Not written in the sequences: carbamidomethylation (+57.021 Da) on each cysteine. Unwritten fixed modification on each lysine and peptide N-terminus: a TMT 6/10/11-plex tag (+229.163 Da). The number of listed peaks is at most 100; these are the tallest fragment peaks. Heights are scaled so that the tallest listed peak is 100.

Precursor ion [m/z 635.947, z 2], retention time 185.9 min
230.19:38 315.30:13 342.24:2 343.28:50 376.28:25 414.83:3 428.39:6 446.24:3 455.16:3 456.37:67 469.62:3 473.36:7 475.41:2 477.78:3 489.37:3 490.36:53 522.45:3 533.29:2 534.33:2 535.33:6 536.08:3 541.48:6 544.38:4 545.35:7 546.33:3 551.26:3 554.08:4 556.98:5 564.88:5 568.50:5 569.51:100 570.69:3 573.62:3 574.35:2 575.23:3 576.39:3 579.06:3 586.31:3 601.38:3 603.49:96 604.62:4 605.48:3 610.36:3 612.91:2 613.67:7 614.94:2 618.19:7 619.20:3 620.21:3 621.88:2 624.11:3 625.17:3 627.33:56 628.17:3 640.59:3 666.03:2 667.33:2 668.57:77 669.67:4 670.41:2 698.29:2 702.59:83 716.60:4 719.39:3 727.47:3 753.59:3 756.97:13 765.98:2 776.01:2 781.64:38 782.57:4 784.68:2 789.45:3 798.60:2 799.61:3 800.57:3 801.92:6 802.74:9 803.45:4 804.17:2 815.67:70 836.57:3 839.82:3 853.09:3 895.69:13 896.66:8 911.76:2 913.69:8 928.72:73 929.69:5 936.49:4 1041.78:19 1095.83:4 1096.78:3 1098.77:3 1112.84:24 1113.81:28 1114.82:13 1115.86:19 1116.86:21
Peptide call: LLLVLNK - 99%
Calculated monoisotopic mass: 1269.8790 Da | Matched intensity: 68% | Bonds covered: 6 of 6 | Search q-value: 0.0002 | Measured neutral mass: 1269.879 Da | Order taken from the database: none
What each peak is: y1 +K = 376.28, y2 +N = 490.36, y3 +L = 603.49, y4 +V = 702.59, y5 +L = 815.67, y6 +L = 928.72, b1 +L = 343.28, b2 +L = 456.37, b3 +L = 569.51, b4 +V = 668.57, b5 +L = 781.64, b6 +N = 895.69, y2-NH3 = 473.36, y5-NH3 = 798.60, a1 = 315.30, a2 = 428.39, a3 = 541.48, parent-H2O²⁺ = 627.33, b3+i = 570.69, y3+i = 604.62, b4+i = 669.67, b5+i = 782.57, b6+i = 896.66, y6+i = 929.69

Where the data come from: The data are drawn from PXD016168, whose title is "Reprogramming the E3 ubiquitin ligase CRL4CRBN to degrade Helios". In terms of species, the sample is from Homo sapiens. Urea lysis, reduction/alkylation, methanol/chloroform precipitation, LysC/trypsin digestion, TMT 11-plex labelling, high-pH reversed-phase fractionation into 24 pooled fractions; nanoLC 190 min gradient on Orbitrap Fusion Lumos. Recorded for this sample: run type: fraction series; strain: Jurkat; material: cells; health: T-cell acute lymphoblastic leukemia cell line; time: 4 hours; tmt channels: vehicle (DMSO) x3, ALV1 1 µM, ALV2 1 µM; fraction: 20. Enzymatic digestion was performed using trypsin. Spectra were acquired by CID fragmentation; the instrument was Orbitrap Fusion Lumos. Fragment masses are of low resolution, good to about 0.5 m/z.